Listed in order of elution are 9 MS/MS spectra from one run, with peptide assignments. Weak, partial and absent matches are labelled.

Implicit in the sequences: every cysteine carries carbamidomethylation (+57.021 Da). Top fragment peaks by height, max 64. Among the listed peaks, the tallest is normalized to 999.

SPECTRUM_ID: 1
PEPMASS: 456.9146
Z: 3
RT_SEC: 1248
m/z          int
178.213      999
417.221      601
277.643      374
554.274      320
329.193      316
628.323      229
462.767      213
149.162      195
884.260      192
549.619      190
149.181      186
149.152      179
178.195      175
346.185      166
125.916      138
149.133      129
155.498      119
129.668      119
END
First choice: ICRKGSLHANGR
Reliability: 0.90
Modified residues: only the fixed ones; Molecular formula: C55H97N23O16S; Stretches of unproven order: C2-L7, N10-R12
Peaks accounted for: y4 417.221, y5^2+ 277.643, y5 554.274, y11^2+ 628.323, y3 346.185

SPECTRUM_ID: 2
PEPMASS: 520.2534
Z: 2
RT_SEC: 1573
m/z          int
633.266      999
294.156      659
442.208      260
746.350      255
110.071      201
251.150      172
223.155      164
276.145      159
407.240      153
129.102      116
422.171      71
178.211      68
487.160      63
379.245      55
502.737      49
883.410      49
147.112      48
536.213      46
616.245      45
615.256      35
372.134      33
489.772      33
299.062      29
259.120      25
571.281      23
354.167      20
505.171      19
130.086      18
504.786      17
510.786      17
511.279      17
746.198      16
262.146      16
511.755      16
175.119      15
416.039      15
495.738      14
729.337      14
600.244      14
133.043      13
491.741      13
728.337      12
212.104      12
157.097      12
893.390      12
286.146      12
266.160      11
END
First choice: GVHIPNCDK
Reliability: 0.99
Modified residues: only the fixed ones; Molecular formula: C43H70N14O14S; Stretches of unproven order: C7-D8
Peaks accounted for: y5 633.266, b3 294.156, y7^2+ 442.208, y6 746.350, immonium H 110.071, int. HI 251.150, int. HI-28 223.155, b3-18 276.145, b4 407.240, a2 129.102, y3 422.171, int. PNCD 487.160, a4 379.245, y7 883.410, y1 147.112, y4 536.213, y5-17 616.245, y5-18 615.256, int. PNC 372.134, y1-17 130.086, immonium C(cam) 133.043, y8^2+ 491.741, y6-18 728.337, int. PN 212.104, b2 157.097, b8 893.390, a3 266.160

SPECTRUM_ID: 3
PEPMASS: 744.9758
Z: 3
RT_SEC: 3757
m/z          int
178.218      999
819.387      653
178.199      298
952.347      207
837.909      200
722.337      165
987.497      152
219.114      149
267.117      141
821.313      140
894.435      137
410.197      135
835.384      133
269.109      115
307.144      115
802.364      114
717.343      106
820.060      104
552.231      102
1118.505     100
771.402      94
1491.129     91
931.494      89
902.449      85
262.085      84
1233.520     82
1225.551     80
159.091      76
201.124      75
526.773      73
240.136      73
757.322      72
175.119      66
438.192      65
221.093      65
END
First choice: MHSM(+15.99)NGFMYGNQPGLNMCK
Reliability: 0.90
Not ruled out: M(+15.99)HSMNGFMYGNQPGLNMCK (0.05)
The site of the modification is ambiguous.
Modified residues: oxidation on M4; Molecular formula: C92H141N27O28S5; Stretches of unproven order: M1-H2, S3-F7, G10-Q12, G14-L15, C18-K19
Peaks accounted for, taking the likeliest candidate: y7 819.387, b8 952.347, y6 722.337, b7 821.313, y7^2+ 410.197, b2 269.109, y2 307.144, y7-17 802.364, y4 552.231, y10 1118.505, y3 438.192

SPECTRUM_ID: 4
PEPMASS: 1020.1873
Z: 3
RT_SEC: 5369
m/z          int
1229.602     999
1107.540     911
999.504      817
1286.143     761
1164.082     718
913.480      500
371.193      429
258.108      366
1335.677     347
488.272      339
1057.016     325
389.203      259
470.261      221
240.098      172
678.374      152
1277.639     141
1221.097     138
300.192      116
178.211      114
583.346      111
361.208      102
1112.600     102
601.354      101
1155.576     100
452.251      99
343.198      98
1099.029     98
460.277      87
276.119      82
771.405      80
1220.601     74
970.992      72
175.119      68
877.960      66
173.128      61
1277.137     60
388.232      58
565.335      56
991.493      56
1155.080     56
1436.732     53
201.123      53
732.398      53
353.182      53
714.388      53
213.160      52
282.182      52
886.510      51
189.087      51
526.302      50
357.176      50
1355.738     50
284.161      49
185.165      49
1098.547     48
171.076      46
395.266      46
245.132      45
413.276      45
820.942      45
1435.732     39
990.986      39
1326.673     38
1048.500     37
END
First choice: STSIVIMLTDGDANVGESRPEKIQENVR
Reliability: 0.99
Modified residues: none; Molecular formula: C127H216N38O47S; Stretches of unproven order: S1-T2, G16-E17, S18-R19, P20-E21, K22-E25, N26-V27
Peaks accounted for: y22^2+ 1229.602, y20^2+ 1107.540, y18^2+ 999.504, y23^2+ 1286.143, y21^2+ 1164.082, y16^2+ 913.480, b4-18 371.193, b3-18 258.108, y24^2+ 1335.677, b5 488.272, y19^2+ 1057.016, b4 389.203, b5-18 470.261, y11^2+ 678.374, y23-17^2+ 1277.639, y22-17^2+ 1221.097, int. SIV 300.192, b6-18 583.346, a4 361.208, y9 1112.600, b6 601.354, y21-17^2+ 1155.576, y20-17^2+ 1099.029, a5 460.277, b3 276.119, y13^2+ 771.405, y22-18^2+ 1220.601, y17^2+ 970.992, y1 175.119, y15^2+ 877.960, int. SI-28 173.128, y23-18^2+ 1277.137, y3 388.232, y18-17^2+ iso1 991.493, y21-18^2+ 1155.080, int. SI 201.123, b7 732.398, b7-18 714.388, int. IV 213.160, int. SIV-18 282.182, y7 886.510, b2 189.087, y11 1355.738, int. IV-28 185.165, b2-18 171.076, int. IM 245.132, int. SIVI 413.276, y14^2+ 820.942, y26^2+ 1435.732, y18-17^2+ 990.986, y24-18^2+ 1326.673, y19-17^2+ 1048.500

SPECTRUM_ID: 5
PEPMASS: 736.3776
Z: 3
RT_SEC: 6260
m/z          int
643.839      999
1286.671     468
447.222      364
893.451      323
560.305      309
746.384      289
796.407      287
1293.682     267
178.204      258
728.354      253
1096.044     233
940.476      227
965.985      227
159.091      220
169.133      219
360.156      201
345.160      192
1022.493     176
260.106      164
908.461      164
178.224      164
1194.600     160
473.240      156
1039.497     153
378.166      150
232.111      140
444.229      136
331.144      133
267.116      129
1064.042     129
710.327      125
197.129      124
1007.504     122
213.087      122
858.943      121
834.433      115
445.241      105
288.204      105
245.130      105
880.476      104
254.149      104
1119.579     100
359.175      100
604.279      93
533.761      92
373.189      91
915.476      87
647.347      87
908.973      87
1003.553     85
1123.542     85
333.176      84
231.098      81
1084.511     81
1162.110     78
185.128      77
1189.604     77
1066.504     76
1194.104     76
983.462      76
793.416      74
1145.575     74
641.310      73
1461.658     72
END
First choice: ETFLMLWPADGDASKKELR
Reliability: 0.90
Modified residues: none; Molecular formula: C99H155N25O30S; Stretches of unproven order: E1-T2, L6-W7, P8-D10, G11-E17, L18-R19
Peaks accounted for: y12^2+ 643.839, y12 1286.671, immonium W 159.091, b3-18 360.156, b4-18 473.240, b3 378.166, b2-18 213.087, y15^2+ 858.943, y2 288.204, b5-18 604.279, y16^2+ 915.476, y9 1003.553, b2 231.098, y14^2+ 793.416
Likely co-fragmented peptide: EGFGHLSPTGTTEFWLGNEK (3+, m/z 736.35): y4 447.222, y5 560.305, y6 746.384, y7 893.451, b10 983.462, y8 1022.493, b11 1084.511, y9 1123.542, b14 1461.658

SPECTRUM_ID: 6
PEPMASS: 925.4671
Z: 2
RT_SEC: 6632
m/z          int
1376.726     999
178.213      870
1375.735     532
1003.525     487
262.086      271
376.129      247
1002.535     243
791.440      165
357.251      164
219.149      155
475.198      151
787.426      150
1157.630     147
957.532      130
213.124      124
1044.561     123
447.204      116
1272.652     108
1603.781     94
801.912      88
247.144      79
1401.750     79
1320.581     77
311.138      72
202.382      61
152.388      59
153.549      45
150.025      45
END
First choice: TCNVPYIPNGVYSPLR
Reliability: 0.90
Modified residues: only the fixed ones; Molecular formula: C83H128N22O24S; Stretches of unproven order: T1-C2, P5-I7, P8-N9, G10-R16
Peaks accounted for: y12 1375.735, b2 262.086, b3 376.129, y9 1002.535, y7 791.440, b4 475.198, a4 447.204

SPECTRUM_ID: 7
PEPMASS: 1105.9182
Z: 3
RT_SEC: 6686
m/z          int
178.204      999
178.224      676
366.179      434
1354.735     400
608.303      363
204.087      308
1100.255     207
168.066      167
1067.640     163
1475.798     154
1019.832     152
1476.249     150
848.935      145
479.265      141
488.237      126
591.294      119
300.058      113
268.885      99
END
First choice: EVHLEPHVQEIEVSKMFSEPARADIALLK
Reliability: 0.60
Peaks accounted for: b3 366.179, y24^2+ 1354.735, b5 608.303, precursor-17^3+ 1100.255, y26^2+ 1475.798, b4 479.265, b10-17^2+ 591.294

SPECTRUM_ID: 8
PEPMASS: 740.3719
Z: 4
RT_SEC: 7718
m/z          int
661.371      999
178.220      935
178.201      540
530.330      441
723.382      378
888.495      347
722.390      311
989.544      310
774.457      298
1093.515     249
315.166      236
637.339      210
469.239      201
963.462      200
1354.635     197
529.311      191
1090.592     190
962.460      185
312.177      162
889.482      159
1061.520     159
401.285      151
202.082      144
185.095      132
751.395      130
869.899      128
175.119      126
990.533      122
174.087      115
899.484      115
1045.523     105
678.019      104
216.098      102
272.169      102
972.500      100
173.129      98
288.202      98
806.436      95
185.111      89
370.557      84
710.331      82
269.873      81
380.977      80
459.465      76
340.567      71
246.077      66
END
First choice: NSLFDYQKNNKDSNSLTTNIMEILR
Reliability: 0.90
Modified residues: none; Molecular formula: C126H204N36O44S; Stretches of unproven order: N1-S2, F4-L16
Peaks accounted for: y5 661.371, y4 530.330, y7 888.495, y8 989.544, y6 774.457, b3 315.166, y11-17^2+ 637.339, y9 1090.592, y3 401.285, b2 202.082, y1 175.119, a2 174.087, int. TN 216.098, y2 288.202

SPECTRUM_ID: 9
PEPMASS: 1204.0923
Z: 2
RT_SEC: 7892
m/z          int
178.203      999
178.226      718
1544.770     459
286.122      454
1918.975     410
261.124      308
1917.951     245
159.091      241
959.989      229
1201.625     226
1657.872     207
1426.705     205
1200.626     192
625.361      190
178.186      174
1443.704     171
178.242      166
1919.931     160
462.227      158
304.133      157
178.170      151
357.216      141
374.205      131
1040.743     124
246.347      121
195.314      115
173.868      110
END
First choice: MTAWPYLTQDGSGNFLHIEVK
Reliability: 0.90
Modified residues: none; Molecular formula: C110H163N27O32S; Stretches of unproven order: M1-A3, P5-Y6, Q9-D10, G11-L16, H17-K21
Peaks accounted for: y14 1544.770, b3-18 286.122, y17 1917.951, immonium W 159.091, y11 iso1 1201.625, y15 1657.872, y13-17 1426.705, y11 1200.626, y5 625.361, y13 1443.704, b3 304.133, y3-18 357.216, int. PYL 374.205

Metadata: In terms of species, the sample is from Macaca mulatta. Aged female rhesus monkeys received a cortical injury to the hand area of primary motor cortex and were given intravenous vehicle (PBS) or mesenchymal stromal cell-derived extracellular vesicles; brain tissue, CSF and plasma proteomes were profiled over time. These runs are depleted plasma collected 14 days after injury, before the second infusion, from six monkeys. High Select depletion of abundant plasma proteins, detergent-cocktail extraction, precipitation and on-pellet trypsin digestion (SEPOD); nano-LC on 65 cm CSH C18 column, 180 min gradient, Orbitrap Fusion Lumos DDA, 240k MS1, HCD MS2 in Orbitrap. Recorded for this sample: material: depleted plasma; health: cortical injury of primary motor cortex; time: 14 days after injury (before second infusion). The protein sample was treated with trypsin for digestion. Spectra were recorded on Orbitrap Fusion Lumos using HCD fragmentation.